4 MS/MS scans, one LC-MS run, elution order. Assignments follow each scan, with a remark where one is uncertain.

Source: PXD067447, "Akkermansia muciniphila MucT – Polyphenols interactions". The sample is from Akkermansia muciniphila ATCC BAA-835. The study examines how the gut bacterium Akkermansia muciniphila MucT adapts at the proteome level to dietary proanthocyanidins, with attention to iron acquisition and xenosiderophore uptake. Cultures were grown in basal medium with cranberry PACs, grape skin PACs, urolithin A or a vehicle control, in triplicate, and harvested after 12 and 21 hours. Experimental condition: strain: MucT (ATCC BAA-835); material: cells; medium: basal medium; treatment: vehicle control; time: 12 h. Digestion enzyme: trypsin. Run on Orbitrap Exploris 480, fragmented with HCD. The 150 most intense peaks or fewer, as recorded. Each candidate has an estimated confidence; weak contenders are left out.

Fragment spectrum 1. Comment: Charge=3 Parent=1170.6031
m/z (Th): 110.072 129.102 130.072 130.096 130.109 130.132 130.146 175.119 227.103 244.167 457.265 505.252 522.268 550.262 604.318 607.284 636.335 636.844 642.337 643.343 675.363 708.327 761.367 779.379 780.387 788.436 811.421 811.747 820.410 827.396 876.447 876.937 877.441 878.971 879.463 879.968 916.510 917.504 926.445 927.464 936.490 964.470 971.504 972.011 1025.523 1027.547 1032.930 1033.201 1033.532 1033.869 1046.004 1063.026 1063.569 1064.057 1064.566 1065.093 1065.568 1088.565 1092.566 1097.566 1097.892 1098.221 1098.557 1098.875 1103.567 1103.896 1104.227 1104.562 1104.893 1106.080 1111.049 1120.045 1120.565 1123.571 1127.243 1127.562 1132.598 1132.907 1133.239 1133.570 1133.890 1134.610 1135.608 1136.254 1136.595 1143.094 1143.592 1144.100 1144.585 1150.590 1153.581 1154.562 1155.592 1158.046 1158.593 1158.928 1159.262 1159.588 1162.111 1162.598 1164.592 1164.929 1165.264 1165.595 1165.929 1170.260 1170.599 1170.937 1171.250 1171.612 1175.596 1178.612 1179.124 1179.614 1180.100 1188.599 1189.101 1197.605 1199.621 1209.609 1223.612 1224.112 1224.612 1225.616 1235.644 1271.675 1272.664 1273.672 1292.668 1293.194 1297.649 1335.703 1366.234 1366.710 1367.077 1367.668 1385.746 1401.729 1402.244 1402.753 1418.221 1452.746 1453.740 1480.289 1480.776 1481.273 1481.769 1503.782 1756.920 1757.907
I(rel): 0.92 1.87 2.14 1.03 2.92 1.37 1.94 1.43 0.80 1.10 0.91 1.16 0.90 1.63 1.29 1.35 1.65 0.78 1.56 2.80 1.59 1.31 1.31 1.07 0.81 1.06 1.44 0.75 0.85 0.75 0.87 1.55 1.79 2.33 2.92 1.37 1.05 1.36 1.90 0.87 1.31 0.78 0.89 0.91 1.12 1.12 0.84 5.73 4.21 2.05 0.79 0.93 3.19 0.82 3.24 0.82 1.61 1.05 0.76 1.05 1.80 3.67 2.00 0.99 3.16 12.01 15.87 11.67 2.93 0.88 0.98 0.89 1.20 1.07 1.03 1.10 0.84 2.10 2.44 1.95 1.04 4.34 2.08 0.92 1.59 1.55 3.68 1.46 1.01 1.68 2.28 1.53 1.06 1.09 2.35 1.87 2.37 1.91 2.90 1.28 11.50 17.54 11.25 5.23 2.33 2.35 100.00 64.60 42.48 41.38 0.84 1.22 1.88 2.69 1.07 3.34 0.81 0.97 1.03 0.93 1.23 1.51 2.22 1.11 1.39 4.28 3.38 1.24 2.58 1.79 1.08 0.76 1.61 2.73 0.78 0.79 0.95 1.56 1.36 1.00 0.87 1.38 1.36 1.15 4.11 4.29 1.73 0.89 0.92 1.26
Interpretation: LSPDHGTAFNLAGTGKANPSSTIHAFQLAVQMAR selected as M+1 (40%) or LSPDHGTAFN[+0.9840]LAGTGKANPSSTIHAFQLAVQMAR (25%) or none of these (35%)
Identified fragments for the first candidate: 110.072 is imm H | 175.119 is y1 | 505.252 is y4 | 522.268 is a5 | 550.262 is b5 | 604.318 is y5 | 607.284 is b6 | 636.335 is y11^2 | 675.363 is y6 | 708.327 is b7 | 761.367 is b8-18 | 779.379 is b8 | 780.387 is b8 M+1 | 788.436 is y7 | 876.937 is b18^2 | 877.441 is b18^2 M+1 | 878.971 is y16^2 | 916.510 is y8 | 926.445 is b9 | 927.464 is y17-17^2 | 971.504 is y18^2 | 972.011 is y18^2 M+1 | 1063.026 is b22^2 | 1063.569 is y9 | 1064.057 is y20^2 | 1064.566 is y20^2 M+1 | 1106.080 is y21-17^2 | 1111.049 is b23-17^2 | 1134.610 is y10 | 1135.608 is y10 M+1 | 1143.094 is y22^2 | 1143.592 is y22^2 M+1 | 1144.100 is y22^2 M+2 | 1153.581 is b11 | 1164.592 is precursor-17^3 | 1164.929 is precursor-17^3 M+1 | 1165.264 is precursor-17^3 M+2 | 1165.595 is precursor-17^3 M+3 | 1170.260 is precursor^3 | 1170.599 is precursor^3 M+1 | 1170.937 is precursor^3 M+2 | 1178.612 is y23^2 | 1179.124 is y23^2 M+1 | 1223.612 is b25^2 | 1224.112 is b25^2 M+1 | 1224.612 is b25^2 M+2 | 1271.675 is y11 | 1480.289 is y29^2 | 1756.920 is y16

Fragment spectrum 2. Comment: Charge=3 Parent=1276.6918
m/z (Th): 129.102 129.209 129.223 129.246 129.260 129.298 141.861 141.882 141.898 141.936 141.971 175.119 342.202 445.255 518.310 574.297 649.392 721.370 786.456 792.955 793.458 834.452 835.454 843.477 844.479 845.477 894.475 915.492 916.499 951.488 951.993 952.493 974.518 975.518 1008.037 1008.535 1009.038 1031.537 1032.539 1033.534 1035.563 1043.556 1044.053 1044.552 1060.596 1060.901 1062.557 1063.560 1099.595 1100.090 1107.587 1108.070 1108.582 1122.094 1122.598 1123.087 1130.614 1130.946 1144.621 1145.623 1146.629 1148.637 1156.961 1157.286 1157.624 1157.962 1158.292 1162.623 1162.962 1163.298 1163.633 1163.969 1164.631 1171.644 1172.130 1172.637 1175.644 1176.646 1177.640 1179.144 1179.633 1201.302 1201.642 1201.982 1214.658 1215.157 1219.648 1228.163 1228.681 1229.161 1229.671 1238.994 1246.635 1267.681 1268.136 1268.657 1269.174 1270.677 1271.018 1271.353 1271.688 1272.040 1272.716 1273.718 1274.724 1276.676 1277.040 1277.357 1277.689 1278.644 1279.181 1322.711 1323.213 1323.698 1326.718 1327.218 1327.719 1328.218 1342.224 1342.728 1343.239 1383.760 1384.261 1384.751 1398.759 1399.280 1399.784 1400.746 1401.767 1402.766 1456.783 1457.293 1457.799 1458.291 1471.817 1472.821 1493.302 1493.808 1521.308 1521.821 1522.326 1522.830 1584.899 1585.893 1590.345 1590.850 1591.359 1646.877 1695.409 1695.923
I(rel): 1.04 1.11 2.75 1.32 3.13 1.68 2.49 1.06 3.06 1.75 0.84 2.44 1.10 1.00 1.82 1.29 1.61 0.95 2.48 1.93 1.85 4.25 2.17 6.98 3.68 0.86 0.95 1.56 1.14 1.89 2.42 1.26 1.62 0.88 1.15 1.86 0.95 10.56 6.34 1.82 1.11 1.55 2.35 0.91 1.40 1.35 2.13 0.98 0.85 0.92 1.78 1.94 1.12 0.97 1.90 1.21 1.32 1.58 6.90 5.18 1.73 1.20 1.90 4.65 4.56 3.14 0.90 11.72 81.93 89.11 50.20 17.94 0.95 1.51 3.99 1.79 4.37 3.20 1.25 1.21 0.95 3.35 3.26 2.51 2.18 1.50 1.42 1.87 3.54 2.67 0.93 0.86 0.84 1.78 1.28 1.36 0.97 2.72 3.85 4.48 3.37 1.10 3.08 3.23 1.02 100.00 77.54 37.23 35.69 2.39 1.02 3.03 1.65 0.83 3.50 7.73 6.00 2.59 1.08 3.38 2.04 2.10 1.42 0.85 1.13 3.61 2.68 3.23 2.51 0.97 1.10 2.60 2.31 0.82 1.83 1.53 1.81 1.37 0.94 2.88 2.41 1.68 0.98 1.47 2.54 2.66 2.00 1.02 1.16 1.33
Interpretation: LLDPPLHEFLPQTKEQQ[+0.9840]LDLAQKIGMPVEVIMR (45%) or LLDPPLHEFLPQTKEQ[+0.9840]QLDLAQKIGMPVEVIMR (35%) or LLDPPLHEFLPQTKEQQLDLAQ[+0.9840]KIGMPVEVIMR (10%) or LLDPPLHEFLPQ[+0.9840]TKEQQLDLAQKIGMPVEVIMR (5%)
Positional isomers that this scan does not fully resolve.
Source protein: Pyruvate, phosphate dikinase (Amuc_1974, B2UNS1)
Identified fragments for the first candidate: 175.119 is y1 | 342.202 is b3 | 445.255 is int PPLH | 518.310 is y4 | 574.297 is int PPLHE | 649.392 is b6 | 721.370 is int PPLHEF | 786.456 is b7 | 792.955 is y14^2 | 793.458 is y14^2 M+1 | 843.477 is y7 | 844.479 is y7 M+1 | 845.477 is y7 M+2 | 915.492 is b8 | 916.499 is b8 M+1 | 974.518 is y8 | 975.518 is y8 M+1 | 1008.535 is b17^2 | 1009.038 is b17^2 M+1 | 1031.537 is y9 | 1032.539 is y9 M+1 | 1033.534 is y9 M+2 | 1035.563 is y18^2 | 1062.557 is b9 | 1063.560 is b9 M+1 | 1122.598 is b19^2 | 1144.621 is y10 | 1145.623 is y10 M+1 | 1146.629 is y10 M+2 | 1162.962 is y30^3 | 1163.298 is y30^3 M+1 | 1163.633 is y30^3 M+2 | 1163.969 is y30^3 M+3 | 1175.644 is b10 | 1176.646 is b10 M+1 | 1177.640 is b10 M+2 | 1179.144 is b20^2 | 1201.302 is y31^3 | 1201.642 is y31^3 M+1 | 1201.982 is y31^3 M+2 | 1214.658 is b21^2 | 1215.157 is b21^2 M+1 | 1238.994 is y32^3 | 1270.677 is precursor-18^3 | 1271.018 is precursor-18^3 M+1 | 1271.353 is precursor-18^3 M+2 | 1271.688 is precursor-18^3 M+3 | 1272.716 is b11 | 1273.718 is b11 M+1 | 1274.724 is b11 M+2 | 1327.218 is y23^2 | 1327.719 is y23^2 M+1 | 1328.218 is y23^2 M+2 | 1342.728 is b23^2 | 1343.239 is b23^2 M+1 | 1383.760 is y24^2 | 1384.261 is y24^2 M+1 | 1384.751 is y24^2 M+2 | 1399.280 is b24^2 | 1399.784 is b24^2 M+1 | 1400.746 is b12 | 1457.293 is y25^2 | 1457.799 is y25^2 M+1 | 1458.291 is y25^2 M+2 | 1471.817 is y13 | 1472.821 is y13 M+1 | 1493.302 is b26^2 | 1493.808 is b26^2 M+1 | 1521.821 is y26^2 | 1522.326 is y26^2 M+1 | 1522.830 is y26^2 M+2 | 1584.899 is y14 | 1585.893 is y14 M+1 | 1590.345 is y27^2 | 1590.850 is y27^2 M+1 | 1591.359 is y27^2 M+2 | 1646.877 is y28^2 | 1695.409 is y29^2 | 1695.923 is y29^2 M+1

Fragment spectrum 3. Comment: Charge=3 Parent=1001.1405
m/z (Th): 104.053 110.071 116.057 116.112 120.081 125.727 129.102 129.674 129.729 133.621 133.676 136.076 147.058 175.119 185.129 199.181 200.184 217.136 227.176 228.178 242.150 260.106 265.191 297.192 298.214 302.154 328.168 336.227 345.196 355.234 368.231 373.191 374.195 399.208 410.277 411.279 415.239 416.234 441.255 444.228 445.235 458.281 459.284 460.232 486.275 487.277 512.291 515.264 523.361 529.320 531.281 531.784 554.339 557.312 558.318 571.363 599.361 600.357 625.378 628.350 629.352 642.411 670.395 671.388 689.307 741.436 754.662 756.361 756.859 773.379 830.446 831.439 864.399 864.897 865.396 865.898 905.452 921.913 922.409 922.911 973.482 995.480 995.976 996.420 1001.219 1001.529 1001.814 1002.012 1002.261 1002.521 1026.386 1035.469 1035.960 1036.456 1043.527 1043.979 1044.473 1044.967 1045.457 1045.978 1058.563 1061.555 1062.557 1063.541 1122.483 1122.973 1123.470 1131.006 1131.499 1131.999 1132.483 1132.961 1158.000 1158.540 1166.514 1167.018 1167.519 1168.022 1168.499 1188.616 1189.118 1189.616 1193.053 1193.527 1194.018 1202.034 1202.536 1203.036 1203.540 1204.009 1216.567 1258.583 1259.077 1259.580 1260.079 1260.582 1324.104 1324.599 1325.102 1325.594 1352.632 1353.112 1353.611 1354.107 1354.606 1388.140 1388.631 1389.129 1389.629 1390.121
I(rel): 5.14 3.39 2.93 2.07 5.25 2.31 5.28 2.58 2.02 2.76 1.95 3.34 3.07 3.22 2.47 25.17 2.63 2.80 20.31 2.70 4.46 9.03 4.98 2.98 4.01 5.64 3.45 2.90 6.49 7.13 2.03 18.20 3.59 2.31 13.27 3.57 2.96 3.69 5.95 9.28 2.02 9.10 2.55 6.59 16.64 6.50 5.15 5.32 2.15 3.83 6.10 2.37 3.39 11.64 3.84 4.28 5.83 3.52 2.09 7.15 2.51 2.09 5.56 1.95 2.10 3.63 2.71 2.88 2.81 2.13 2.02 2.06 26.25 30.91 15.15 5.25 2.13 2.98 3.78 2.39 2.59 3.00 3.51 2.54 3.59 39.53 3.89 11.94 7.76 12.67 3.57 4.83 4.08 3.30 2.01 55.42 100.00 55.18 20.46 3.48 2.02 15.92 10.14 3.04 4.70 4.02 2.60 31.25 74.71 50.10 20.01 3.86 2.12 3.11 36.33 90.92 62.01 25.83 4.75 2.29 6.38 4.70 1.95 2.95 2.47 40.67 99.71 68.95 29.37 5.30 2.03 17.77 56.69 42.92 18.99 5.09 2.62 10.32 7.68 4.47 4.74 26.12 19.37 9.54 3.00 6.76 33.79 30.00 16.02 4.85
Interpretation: LLAGMLAAC[+71.0371]PFDSEMFGDASLSSRPMGR (90%)
Formula: C128H205N35O40S4; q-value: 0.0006; Source protein: 3-phosphoshikimate 1-carboxyvinyltransferase (aroA, B2UN97)
Identified fragments: 104.053 is imm M | 120.081 is imm F | 175.119 is y1 | 199.181 is a2 | 200.184 is a2 M+1 | 227.176 is b2 | 228.178 is b2 M+1 | 242.150 is int LAG | 260.106 is int AGM | 298.214 is b3 | 302.154 is int GML | 355.234 is b4 | 373.191 is int LAGM | 374.195 is int LAGM M+1 | 458.281 is a5 | 459.284 is a5 M+1 | 460.232 is y4 | 486.275 is b5 | 487.277 is b5 M+1 | 531.281 is y10^2 | 531.784 is y10^2 M+1 | 571.363 is a6 | 599.361 is b6 | 670.395 is b7 | 741.436 is b8 | 756.361 is y14^2 | 756.859 is y14^2 M+1 | 773.379 is y7-17 | 864.399 is y16^2 | 864.897 is y16^2 M+1 | 865.396 is y16^2 M+2 | 865.898 is y16^2 M+3 | 921.913 is y17^2 | 922.409 is y17^2 M+1 | 922.911 is y17^2 M+2 | 973.482 is y9-17 | 1035.469 is y19-17^2 | 1043.979 is y19^2 | 1044.473 is y19^2 M+1 | 1044.967 is y19^2 M+2 | 1061.555 is y10 | 1062.557 is y10 M+1 | 1122.483 is y20-17^2 | 1131.006 is y20^2 | 1131.499 is y20^2 M+1 | 1131.999 is y20^2 M+2 | 1158.000 is y21-17^2 | 1166.514 is y21^2 | 1167.018 is y21^2 M+1 | 1167.519 is y21^2 M+2 | 1168.022 is y21^2 M+3 | 1193.527 is y22-17^2 | 1202.034 is y22^2 | 1202.536 is y22^2 M+1 | 1203.036 is y22^2 M+2 | 1203.540 is y22^2 M+3 | 1216.567 is y12-17 | 1258.583 is y23^2 | 1324.104 is y24^2 | 1388.140 is y26^2

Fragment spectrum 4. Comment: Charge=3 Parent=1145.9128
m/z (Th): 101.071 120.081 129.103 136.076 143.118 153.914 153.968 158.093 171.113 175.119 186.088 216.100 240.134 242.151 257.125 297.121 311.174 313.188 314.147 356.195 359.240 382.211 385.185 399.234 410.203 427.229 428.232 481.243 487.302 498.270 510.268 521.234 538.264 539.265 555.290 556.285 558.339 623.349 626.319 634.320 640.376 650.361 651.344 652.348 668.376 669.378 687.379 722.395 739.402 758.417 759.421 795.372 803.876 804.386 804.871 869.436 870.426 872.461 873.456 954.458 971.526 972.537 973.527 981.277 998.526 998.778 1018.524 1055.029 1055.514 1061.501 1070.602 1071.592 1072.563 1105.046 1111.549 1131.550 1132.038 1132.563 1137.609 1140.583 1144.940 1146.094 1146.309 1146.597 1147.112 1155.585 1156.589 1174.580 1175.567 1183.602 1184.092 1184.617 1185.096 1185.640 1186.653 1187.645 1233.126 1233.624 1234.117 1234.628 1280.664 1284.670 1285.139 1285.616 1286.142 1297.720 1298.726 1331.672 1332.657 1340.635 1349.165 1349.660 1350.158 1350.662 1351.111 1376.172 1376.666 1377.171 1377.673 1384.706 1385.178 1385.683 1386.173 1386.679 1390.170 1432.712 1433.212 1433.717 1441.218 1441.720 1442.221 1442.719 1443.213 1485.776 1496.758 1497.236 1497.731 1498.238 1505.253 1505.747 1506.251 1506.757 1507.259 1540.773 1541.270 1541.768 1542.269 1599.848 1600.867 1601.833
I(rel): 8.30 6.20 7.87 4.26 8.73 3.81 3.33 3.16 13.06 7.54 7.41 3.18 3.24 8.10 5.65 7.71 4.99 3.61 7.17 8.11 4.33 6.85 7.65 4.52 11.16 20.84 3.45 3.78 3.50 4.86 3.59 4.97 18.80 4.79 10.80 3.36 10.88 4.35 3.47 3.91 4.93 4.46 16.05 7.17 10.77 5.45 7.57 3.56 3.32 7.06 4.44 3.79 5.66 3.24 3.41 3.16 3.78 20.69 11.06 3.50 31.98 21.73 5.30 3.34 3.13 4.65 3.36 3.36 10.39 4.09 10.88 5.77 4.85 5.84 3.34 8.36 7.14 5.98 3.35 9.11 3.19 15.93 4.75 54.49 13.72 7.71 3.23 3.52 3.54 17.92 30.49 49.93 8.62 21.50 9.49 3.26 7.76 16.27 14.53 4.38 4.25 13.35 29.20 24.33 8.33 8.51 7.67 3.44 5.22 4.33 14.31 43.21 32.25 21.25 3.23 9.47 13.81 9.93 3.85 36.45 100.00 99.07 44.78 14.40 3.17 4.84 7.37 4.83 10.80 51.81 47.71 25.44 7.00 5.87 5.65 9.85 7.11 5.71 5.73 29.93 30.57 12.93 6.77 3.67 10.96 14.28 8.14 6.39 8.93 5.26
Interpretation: GIANAQIAECVGTVQEMVNTSINVVNAEAQLAR, carrying a sodium ion in place of a proton (+21.982 Da) at an undetermined site (90%)
Source protein: MotA/TolQ/ExbB proton channel (Amuc_0548, B2UP16)
Identified fragments: 101.071 is imm Q | 143.118 is a2 | 158.093 is y1-17 | 171.113 is b2 | 175.119 is y1 | 242.151 is b3 | 257.125 is int ANA | 313.188 is int AQI | 314.147 is int NAQ | 356.195 is b4 | 359.240 is y3 | 385.185 is int ANAQ | 399.234 is a5 | 410.203 is b5-17 | 427.229 is b5 | 428.232 is b5 M+1 | 487.302 is y4 | 538.264 is b6-17 | 539.265 is b6-17 M+1 | 555.290 is b6 | 558.339 is y5 | 640.376 is a7 | 650.361 is b7-18 | 651.344 is b7-17 | 652.348 is b7-17 M+1 | 668.376 is b7 | 669.378 is b7 M+1 | 687.379 is y6 | 722.395 is b8-17 | 739.402 is b8 | 758.417 is y7 | 759.421 is y7 M+1 | 872.461 is y8 | 873.456 is y8 M+1 | 971.526 is y9 | 972.537 is y9 M+1 | 1055.029 is y19^2 | 1070.602 is y10 | 1174.580 is y22-18^2 | 1183.602 is y22^2 | 1233.126 is y23^2 | 1233.624 is y23^2 M+1 | 1234.117 is y23^2 M+2 | 1234.628 is y23^2 M+3 | 1297.720 is y12 | 1298.726 is y12 M+1 | 1340.635 is y25-17^2 | 1349.165 is y25^2 | 1349.660 is y25^2 M+1 | 1350.158 is y25^2 M+2 | 1350.662 is y25^2 M+3 | 1376.172 is y26-17^2 | 1376.666 is y26-17^2 M+1 | 1377.171 is y26-17^2 M+2 | 1377.673 is y26-17^2 M+3 | 1432.712 is y27-17^2 | 1433.212 is y27-17^2 M+1 | 1433.717 is y27-17^2 M+2 | 1441.218 is y27^2 | 1496.758 is y28-17^2 | 1505.253 is y28^2 | 1540.773 is y29^2 | 1541.270 is y29^2 M+1 | 1541.768 is y29^2 M+2 | 1542.269 is y29^2 M+3 | 1599.848 is y15